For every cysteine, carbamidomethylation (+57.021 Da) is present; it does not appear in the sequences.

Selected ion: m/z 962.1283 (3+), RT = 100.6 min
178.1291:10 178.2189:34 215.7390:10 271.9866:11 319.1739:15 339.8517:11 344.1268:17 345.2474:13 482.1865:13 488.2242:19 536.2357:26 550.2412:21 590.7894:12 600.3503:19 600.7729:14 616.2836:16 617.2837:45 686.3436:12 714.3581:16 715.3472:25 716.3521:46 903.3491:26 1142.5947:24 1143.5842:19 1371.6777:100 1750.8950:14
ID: CQTHQTM[Oxidation]PVTSILPMDVSQNPLASGR
Confidence: low
Close rivals: none close
What each peak is:
mz,ion
319.17,y3
344.13,PMD internal
550.24,b9++
600.35,y6
686.34,y13++
903.35,b7
1143.58,y11
1371.68,y13

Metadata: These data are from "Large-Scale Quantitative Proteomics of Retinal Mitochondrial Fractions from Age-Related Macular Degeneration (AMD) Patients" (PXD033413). Organism of origin: Homo sapiens. Digestion enzyme: trypsin. The data come from Orbitrap Fusion Lumos.